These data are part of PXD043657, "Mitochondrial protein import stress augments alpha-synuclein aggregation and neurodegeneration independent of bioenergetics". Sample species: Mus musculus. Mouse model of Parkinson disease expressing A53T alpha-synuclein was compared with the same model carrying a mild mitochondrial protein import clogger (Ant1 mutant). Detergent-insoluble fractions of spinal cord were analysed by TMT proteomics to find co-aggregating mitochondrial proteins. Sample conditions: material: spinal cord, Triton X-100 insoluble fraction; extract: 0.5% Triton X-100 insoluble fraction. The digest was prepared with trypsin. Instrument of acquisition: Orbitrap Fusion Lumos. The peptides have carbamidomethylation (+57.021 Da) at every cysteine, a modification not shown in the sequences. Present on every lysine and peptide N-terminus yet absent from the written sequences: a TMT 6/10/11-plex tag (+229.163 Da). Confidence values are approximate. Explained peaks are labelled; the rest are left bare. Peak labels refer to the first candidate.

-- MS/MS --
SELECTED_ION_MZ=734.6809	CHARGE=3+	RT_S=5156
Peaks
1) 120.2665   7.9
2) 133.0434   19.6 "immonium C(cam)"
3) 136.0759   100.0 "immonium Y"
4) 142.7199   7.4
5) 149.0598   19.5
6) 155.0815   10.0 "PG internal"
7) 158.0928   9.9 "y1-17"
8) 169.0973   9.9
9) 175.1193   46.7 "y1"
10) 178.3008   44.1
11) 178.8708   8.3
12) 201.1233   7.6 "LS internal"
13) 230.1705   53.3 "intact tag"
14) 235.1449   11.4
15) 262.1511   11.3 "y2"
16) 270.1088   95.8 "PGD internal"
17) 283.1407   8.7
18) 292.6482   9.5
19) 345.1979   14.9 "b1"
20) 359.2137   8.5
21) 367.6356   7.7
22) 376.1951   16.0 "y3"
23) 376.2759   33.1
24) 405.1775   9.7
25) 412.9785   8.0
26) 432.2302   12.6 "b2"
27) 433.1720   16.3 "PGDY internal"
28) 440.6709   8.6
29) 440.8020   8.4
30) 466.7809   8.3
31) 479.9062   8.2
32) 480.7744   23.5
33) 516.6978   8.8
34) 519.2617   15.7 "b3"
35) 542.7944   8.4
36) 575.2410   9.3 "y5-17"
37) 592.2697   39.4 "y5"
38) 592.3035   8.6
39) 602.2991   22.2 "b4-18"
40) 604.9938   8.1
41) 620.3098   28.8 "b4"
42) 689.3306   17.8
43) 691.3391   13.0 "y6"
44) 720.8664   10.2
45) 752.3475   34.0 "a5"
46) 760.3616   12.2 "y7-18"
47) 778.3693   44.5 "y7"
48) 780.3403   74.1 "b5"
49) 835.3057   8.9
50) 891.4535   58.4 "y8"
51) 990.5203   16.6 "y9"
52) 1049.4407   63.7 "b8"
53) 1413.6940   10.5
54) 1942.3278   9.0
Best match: DSSTCPGDYVLSVSENSR (high, 99%)
Elemental formula: C87[13C]4H145N24[15N]O36S
Theoretical neutral mass: 2201.0109 Da
Bond coverage: 14 of 17
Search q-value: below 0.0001
Protein match: Crk-like protein (Crkl, P47941)
Location: 40-57
Order not shown by the fragments: P6-D8, S14-E15